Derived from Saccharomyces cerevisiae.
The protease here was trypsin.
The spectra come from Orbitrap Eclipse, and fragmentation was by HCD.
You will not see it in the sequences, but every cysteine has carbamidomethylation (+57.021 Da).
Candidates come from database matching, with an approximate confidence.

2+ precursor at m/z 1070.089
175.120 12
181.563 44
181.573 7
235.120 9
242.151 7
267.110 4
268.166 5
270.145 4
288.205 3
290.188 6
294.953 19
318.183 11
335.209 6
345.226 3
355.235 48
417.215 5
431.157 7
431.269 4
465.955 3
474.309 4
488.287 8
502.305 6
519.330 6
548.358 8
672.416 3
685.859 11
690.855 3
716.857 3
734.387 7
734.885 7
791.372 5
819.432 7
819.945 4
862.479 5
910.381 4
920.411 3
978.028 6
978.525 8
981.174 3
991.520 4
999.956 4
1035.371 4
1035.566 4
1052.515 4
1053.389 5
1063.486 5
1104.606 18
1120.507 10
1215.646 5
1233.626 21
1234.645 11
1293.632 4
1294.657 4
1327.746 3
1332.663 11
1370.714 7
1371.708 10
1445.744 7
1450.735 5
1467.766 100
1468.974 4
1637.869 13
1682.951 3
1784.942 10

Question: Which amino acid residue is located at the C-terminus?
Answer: It is arginine (R).

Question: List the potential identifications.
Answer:
#1 LAK[Acetyl]FK[Acetyl]PHELENAEFLLR (confidence 90%)

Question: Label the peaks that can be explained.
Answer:
| m/z | ion |
|---|---|
| 1467.766 | y12 |
| 355.235 | b3 |
| 1104.606 | y9 |
| 1637.869 | y13 |
| 175.120 | y1 |
| 318.183 | internal-K[Acetyl]F |
| 685.859 | y11 2+ |
| 1784.942 | y14 |
| 1371.708 | y11 isotope |
| 235.120 | internal-PH |
| 548.358 | y4 |
| 978.525 | y15 2+ isotope |
| 488.287 | internal-K[Acetyl]FK[Acetyl] |
| 242.151 | internal-AK[Acetyl] |
| 1370.714 | y11 |
| 734.885 | y12 2+ isotope |
| 734.387 | y12 2+ |
| 819.432 | y13 2+ |
| 1445.744 | b12-NH3 |
| 502.305 | b4 |
| 290.188 | internal-K[Acetyl]F-CO |
| 978.028 | y15 2+ |
| 268.166 | internal-K[Acetyl]P |
| 1450.735 | y12-NH3 |
| 862.479 | y7 |
| 1215.646 | y10-H2O |
| 267.110 | internal-HE |
| 474.309 | a4 |
| 1035.566 | b8 |
| 991.520 | y8 |
| 672.416 | b5 |
| 288.205 | y2 |

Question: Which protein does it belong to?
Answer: 1,3-beta-glucan synthase component FKS1 (FKS1, P38631), residues 1007 to 1023; the same sequence is also encoded elsewhere (other genes: 1).

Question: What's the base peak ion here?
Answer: The peak at m/z 1467.766 belongs to y12, i.e. the last 12 residues (PHELENAEFLLR), charge 1+.

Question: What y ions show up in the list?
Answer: y1, y2, y4, y7, y8, y9, y11, y12, y13, y14 and y15.